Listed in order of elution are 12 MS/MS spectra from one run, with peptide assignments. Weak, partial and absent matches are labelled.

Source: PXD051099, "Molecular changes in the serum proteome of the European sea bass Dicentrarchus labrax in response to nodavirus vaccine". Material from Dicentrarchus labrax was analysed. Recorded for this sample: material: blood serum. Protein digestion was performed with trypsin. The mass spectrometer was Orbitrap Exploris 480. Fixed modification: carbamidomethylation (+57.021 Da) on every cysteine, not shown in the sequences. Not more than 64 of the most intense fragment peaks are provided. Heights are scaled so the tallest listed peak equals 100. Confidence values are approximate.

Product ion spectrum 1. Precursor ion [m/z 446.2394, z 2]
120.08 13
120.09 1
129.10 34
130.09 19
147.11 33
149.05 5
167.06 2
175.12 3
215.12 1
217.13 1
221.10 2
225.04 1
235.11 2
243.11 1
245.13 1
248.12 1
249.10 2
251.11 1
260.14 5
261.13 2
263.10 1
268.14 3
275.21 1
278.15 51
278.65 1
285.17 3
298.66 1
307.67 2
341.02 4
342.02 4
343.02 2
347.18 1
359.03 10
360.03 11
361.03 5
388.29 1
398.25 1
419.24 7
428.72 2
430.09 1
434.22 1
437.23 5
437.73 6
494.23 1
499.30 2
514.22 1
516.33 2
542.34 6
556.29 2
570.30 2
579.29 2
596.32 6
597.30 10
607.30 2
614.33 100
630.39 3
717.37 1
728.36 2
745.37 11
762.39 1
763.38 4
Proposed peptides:
* QRITDMK [99%]
Elemental formula: C36H66N12O12S; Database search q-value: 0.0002; Neutral mass: 890.464 Da; Stretches of unproven order: Q1-R2
Ions assigned: y1-H2O+ (129.10) | y1-NH3+ (130.09) | y1+ (147.11) | y2-H2O+ (260.14) | y2-NH3+ (261.13) | b2-NH3+ (268.14) | y2+ (278.15) | b2+ (285.17) | b5-H2O++ (298.66) | b5++ (307.67) | b3+ (398.25) | parent-H2O++ (437.23) | parent-NH3++ (437.73) | y4+ (494.23) | b4+ (499.30) | b5-H2O+ (596.32) | b5-NH3+ (597.30) | y5+ (607.30) | b5+ (614.33) | a6+ (717.37) | b6+ (745.37)

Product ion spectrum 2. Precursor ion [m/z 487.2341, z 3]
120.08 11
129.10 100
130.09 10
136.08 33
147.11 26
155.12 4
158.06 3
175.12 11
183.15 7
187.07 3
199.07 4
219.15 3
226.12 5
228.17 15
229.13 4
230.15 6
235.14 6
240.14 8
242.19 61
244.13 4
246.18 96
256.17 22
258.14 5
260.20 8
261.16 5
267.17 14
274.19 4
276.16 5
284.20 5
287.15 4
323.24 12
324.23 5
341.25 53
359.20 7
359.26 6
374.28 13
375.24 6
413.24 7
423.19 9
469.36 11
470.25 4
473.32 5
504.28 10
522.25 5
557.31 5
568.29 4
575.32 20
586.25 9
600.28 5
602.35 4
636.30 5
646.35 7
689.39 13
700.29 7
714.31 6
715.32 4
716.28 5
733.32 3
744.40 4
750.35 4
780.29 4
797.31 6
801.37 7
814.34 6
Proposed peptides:
* KFVEAANNYM(ox)EK [99%]
Elemental formula: C64H98N16O21S; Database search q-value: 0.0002; Neutral mass: 1458.680 Da; Stretches of unproven order: K1-V3
Ions assigned: imm(F) (120.08) | y1-H2O+ (129.10) | y1-NH3+ (130.09) | imm(Y) (136.08) | y1+ (147.11) | b4-NH3++ (244.13) | y2-H2O+ (258.14) | y2+ (276.16) | b3+ (375.24) | y3+ (423.19) | b4+ (504.28) | y4-CH4SO+ (522.25) | b5-H2O+ (557.31) | b5+ (575.32) | y4+ (586.25) | y5-CH4SO+ (636.30) | b6+ (646.35) | y5+ (700.29) | y6-NH3+ (797.31) | y6+ (814.34)

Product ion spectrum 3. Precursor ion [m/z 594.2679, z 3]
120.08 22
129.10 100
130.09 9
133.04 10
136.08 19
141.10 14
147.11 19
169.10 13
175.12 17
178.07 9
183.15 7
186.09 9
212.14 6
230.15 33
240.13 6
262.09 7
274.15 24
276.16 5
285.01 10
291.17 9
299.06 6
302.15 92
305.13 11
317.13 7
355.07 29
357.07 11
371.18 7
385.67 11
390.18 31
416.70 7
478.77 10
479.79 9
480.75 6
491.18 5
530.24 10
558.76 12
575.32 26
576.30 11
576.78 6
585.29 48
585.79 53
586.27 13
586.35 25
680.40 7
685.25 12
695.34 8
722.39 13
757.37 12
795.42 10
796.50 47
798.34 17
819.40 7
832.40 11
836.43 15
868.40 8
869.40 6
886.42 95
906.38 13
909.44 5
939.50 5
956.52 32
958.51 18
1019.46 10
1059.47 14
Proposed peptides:
* ANAHCMLM(ox)NFGDQKK [90%]
Elemental formula: C73H117N23O23S3; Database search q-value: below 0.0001; Neutral mass: 1779.782 Da; Stretches of unproven order: A1-N2, A3-M6, G11-K14
Ions assigned: imm(F) (120.08) | y1-H2O+ (129.10) | y1-NH3+ (130.09) | imm(C(cam)) (133.04) | y1+ (147.11) | b2+ (186.09) | y5+ (575.32) | b6+ (685.25) | y6+ (722.39) | b7+ (798.34) | y7-NH3+ (819.40) | y7+ (836.43)

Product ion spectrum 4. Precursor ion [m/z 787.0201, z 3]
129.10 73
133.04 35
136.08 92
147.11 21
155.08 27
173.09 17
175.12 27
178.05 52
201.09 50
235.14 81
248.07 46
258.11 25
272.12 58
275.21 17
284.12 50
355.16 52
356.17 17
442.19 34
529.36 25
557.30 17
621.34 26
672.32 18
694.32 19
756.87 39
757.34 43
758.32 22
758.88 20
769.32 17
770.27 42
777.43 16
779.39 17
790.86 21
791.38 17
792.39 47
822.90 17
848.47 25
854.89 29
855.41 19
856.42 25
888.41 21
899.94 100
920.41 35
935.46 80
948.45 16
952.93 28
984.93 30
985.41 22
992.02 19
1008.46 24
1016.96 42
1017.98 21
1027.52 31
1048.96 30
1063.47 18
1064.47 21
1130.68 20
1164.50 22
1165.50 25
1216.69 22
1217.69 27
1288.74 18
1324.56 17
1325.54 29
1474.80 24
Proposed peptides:
* YVQEMQTM(ox)MEQNADDVRVR [50%]
* YVQEMQTMM(ox)EQNADDVRVR [40%]
Positional isomers that this scan does not fully resolve.
Neutral mass: 2358.038 Da
Ions assigned for the first candidate: imm(Y) (136.08) | y1+ (175.12) | a2+ (235.14) | y4+ (529.36) | y13++ (790.86) | y14++ (854.89) | y15-CH4SO++ (888.41) | y15++ (920.41) | y16-CH4SO++ (952.93) | y16++ (984.93) | y17-CH4SO++ (1016.96) | y17++ (1048.96)

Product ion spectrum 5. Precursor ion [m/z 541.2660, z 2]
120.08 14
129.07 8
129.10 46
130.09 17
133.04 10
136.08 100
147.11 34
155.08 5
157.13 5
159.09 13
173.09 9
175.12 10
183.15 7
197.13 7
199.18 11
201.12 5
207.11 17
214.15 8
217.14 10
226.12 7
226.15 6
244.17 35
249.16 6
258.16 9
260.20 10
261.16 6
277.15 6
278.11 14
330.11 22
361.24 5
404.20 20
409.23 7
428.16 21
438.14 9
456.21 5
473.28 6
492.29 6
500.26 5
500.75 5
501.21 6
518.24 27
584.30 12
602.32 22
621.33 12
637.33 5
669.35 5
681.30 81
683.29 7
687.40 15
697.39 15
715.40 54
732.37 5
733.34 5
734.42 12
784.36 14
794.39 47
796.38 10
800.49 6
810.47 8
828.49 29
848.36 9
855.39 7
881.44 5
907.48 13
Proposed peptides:
* EAM(ox)LEMTLK [90%]
Elemental formula: C45H80N10O16S2; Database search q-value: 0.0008; Neutral mass: 1080.517 Da; Stretches of unproven order: E1-A2
Ions assigned: y1-H2O+ (129.10) | y1-NH3+ (130.09) | y1+ (147.11) | a2+ (173.09) | y2+ (260.20) | b3-H2O+ (330.11) | y3+ (361.24) | y4+ (492.29) | y5+ (621.33) | y6+ (734.42) | y7+ (881.44)
Likely co-fragmented peptide: KLESGSLLIYNCPK/3 at m/z 541.29, with y2+ (244.17) | y3+ (404.20) | y4+ (518.24) | b6+ (602.32) | y5+ (681.30) | b7+ (715.40) | y6+ (794.39) | b8+ (828.49)

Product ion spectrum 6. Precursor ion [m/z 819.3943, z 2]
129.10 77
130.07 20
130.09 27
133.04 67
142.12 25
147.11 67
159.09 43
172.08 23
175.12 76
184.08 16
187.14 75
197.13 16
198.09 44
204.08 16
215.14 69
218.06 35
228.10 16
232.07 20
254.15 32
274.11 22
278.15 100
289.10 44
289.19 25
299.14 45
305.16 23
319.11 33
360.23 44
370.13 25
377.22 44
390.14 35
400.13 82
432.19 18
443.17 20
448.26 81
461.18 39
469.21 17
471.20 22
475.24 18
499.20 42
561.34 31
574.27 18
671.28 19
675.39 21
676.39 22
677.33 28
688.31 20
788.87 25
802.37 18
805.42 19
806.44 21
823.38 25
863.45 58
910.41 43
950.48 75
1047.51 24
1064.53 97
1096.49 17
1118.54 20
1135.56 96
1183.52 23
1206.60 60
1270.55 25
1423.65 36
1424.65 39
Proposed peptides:
* ITGCAANSGMNIAVMK [99%]
Elemental formula: C66H116N20O22S3; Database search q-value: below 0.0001; Neutral mass: 1636.774 Da; Stretches of unproven order: I1-T2, G3-C4, G9-N11
Ions assigned: y1-H2O+ (129.10) | y1-NH3+ (130.09) | imm(C(cam)) (133.04) | y1+ (147.11) | a2+ (187.14) | b2-H2O+ (197.13) | int. CA-CO (204.08) | b2+ (215.14) | int. GC (218.06) | int. CA (232.07) | b3-H2O+ (254.15) | y2+ (278.15) | int. GCA (289.10) | int. TGC (319.11) | y3+ (377.22) | int. TGCA (390.14) | b4+ (432.19) | y4+ (448.26) | y5+ (561.34) | b6+ (574.27) | b7-NH3+ (671.28) | b7+ (688.31) | y8+ (863.45) | y9+ (950.48) | y10-NH3+ (1047.51) | y10+ (1064.53) | y11-NH3+ (1118.54) | y11+ (1135.56) | y12+ (1206.60) | y14+ (1423.65) | y14+ M+1 (1424.65)

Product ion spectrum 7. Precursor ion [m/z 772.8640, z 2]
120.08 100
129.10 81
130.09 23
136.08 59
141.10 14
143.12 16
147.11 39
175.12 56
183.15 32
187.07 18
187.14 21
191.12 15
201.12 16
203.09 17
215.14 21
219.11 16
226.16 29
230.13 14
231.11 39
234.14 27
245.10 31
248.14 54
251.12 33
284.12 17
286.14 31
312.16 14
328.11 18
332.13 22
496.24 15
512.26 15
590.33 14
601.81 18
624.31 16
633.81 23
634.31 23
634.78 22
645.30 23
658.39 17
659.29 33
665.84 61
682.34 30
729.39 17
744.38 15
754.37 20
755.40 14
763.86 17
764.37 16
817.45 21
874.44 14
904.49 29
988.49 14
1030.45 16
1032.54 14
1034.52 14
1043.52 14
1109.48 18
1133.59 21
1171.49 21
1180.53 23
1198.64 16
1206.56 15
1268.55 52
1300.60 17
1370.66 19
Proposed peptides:
* MFPADLM(ox)QSLM(ox)TK [60%]
Neutral mass: 1543.713 Da
Ions assigned: imm(F) (120.08) | y1-H2O+ (129.10) | y1-NH3+ (130.09) | y1+ (147.11) | a2+ (251.12) | y11-CH4SO++ (601.81) | y11++ (633.81) | y11++ M+1 (634.31) | parent-H2O++ (763.86) | y9-CH4SO+ (1034.52)
Likely co-fragmented peptide: QFPDDCVSVFDSK/2 at m/z 772.34, with y2+ (234.14) | y4+ (496.24) | y6+ (682.34) | y10+ (1171.49) | y11+ (1268.55)

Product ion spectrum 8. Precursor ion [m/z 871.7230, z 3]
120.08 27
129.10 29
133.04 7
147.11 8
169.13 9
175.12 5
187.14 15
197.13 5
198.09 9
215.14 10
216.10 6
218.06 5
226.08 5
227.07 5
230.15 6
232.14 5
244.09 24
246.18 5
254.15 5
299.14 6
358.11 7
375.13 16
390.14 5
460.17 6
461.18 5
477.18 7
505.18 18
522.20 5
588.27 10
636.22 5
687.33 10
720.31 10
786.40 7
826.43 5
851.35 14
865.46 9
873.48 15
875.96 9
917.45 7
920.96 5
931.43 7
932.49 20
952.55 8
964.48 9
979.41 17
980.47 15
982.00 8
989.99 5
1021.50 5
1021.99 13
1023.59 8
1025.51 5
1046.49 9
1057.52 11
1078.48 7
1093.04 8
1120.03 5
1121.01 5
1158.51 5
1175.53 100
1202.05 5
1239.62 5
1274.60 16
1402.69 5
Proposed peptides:
* QDMFMVDENTKVPVQMMNNEGR [99%]
Elemental formula: C107H173N31O37S4; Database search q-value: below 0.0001; Neutral mass: 2612.147 Da; Stretches of unproven order: Q1-D2, M5-V6, D7-T10, M17-E20
Ions assigned: imm(F) (120.08) | int. VP-CO (169.13) | y1+ (175.12) | int. VP (197.13) | a2+ (216.10) | b2-H2O+ (226.08) | b2-NH3+ (227.07) | int. TK (230.15) | y2+ (232.14) | b2+ (244.09) | b3-NH3+ (358.11) | b3+ (375.13) | int. DENT (460.17) | b4-NH3+ (505.18) | b4+ (522.20) | y10++ (588.27) | b5-NH3+ (636.22) | y6+ (720.31) | y7+ (851.35) | y16++ (931.43) | y8+ (979.41) | y18++ (1046.49) | y9+ (1078.48) | y19++ (1120.03) | y10-NH3+ (1158.51) | y10+ (1175.53) | y11+ (1274.60) | y12+ (1402.69)

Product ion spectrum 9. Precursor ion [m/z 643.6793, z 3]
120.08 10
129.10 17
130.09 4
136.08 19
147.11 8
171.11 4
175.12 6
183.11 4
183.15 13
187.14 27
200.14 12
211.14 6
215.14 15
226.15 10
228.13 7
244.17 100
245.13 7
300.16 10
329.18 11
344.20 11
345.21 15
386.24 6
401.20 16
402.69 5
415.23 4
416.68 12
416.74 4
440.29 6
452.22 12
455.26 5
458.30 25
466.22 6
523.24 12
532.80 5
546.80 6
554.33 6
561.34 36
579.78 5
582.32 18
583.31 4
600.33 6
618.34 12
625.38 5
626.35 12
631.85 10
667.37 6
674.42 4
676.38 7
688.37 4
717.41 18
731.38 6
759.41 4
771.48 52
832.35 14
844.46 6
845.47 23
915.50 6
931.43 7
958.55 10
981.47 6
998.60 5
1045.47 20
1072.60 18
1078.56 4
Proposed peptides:
* VGDRQM(ox)EVNIPLPFVAK [90%]
Elemental formula: C86H141N23O25S; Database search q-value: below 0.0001; Neutral mass: 1928.016 Da; Stretches of unproven order: V1-E7, P13-A16
Ions assigned: imm(F) (120.08) | a2+ (129.10) | y1-NH3+ (130.09) | y1+ (147.11) | y2-H2O+ (200.14) | int. PFV (344.20) | y7++ (386.24) | int. PFVA (415.23) | b7++ (416.68) | int. PLPF (455.26) | b8++ (466.22) | b9++ (523.24) | int. PLPFV (554.33) | y5+ (561.34) | b10++ (579.78) | y6+ (674.42) | y7+ (771.48) | b8+ (931.43) | b9-CH4SO+ (981.47) | y9+ (998.60) | b9+ (1045.47)
Likely co-fragmented peptide: TLNLQVCALVR/2 at m/z 643.87, with y1+ (175.12) | b2+ (215.14) | b3+ (329.18) | y5+ (618.34) | y6+ (717.41) | y7+ (845.47) | y8+ (958.55) | y9+ (1072.60)

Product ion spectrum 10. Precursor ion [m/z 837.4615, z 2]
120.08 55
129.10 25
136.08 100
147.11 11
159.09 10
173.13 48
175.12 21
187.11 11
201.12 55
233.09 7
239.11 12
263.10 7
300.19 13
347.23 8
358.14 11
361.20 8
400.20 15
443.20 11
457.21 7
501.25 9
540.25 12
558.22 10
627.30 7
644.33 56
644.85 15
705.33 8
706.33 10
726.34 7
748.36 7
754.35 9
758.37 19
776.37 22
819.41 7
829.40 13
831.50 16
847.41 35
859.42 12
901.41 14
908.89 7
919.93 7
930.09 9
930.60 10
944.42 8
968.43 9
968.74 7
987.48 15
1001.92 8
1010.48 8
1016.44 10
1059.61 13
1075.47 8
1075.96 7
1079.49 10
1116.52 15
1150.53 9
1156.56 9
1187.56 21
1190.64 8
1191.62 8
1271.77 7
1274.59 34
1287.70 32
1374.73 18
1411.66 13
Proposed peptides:
* TVVSPMEVTNGVITVK [99%]
Elemental formula: C73H128N18O24S; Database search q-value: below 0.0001; Neutral mass: 1672.908 Da; Stretches of unproven order: T1-V2, E7-V8, T9-I13, T14-V15
Ions assigned: y1-H2O+ (129.10) | y1+ (147.11) | a2+ (173.13) | b2+ (201.12) | b3+ (300.19) | y3+ (347.23) | int. PME (358.14) | int. PMEV (457.21) | b7-H2O+ (726.34) | y8+ (831.50) | y10+ (1059.61) | y11+ (1190.64) | y12+ (1287.70) | y13+ (1374.73)

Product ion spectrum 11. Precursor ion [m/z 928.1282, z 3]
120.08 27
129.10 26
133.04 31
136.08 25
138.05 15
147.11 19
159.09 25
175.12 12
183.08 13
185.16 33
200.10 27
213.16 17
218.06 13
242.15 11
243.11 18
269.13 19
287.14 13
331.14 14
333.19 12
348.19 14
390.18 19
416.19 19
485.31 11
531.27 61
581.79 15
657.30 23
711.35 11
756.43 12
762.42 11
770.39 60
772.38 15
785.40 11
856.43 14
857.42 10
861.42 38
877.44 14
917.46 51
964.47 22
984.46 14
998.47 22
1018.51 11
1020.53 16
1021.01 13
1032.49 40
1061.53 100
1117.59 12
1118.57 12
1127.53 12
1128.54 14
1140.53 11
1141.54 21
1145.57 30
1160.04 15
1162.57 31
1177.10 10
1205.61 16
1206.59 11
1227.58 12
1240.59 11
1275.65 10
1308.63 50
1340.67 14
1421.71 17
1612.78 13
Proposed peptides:
* IVCGPSESQLVMLQLEHPAQFNER [99%]
Elemental formula: C120H192N34O38S2; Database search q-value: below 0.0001; Neutral mass: 2781.363 Da; Stretches of unproven order: I1-V2, S6-E7, S8-L10, M12-Q14, P18-E23
Ions assigned: imm(F) (120.08) | imm(C(cam)) (133.04) | y1+ (175.12) | a2+ (185.16) | b2+ (213.16) | y2-NH3+ (287.14) | y14++ (856.43) | y7+ (861.42) | y8+ (998.47) | y17++ (1020.53) | y9+ (1127.53) | y19++ (1128.54) | y20++ (1177.10) | y21++ (1205.61) | y10+ (1240.59) | y13+ (1612.78)
Likely co-fragmented peptide: AQSFIYIDPTNIEESK/2 at m/z 927.96, with y1+ (147.11) | b2+ (200.10) | y8+ (917.46) | y9+ (1032.49) | y10+ (1145.57) | y11+ (1308.63) | y12+ (1421.71)

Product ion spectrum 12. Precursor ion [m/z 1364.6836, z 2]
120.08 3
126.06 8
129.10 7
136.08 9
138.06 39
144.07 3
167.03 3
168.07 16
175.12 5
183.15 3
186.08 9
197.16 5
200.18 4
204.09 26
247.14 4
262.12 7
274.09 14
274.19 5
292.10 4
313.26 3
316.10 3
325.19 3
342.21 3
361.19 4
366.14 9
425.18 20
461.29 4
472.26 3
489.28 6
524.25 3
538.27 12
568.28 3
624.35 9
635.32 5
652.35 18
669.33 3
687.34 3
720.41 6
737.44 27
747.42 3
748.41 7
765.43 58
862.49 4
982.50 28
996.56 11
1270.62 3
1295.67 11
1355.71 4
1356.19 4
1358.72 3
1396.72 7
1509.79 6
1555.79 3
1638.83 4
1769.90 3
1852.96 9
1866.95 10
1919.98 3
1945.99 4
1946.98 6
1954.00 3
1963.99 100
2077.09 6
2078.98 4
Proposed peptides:
* SNMELSLTPSIATLTFSGDTDSSILK [60%]
* KDTGDGGSVLNGHFDGMVKRPAGGTVR [15%]
Different peptides fit this precursor.
Neutral mass: 2727.353 Da
Ions assigned for the first candidate: imm(F) (120.08) | y1-H2O+ (129.10) | b3-NH3+ (316.10) | y12+ (1270.62) | parent-NH3++ (1356.19) | y15+ (1555.79) | y18+ (1852.96) | y19+ (1954.00)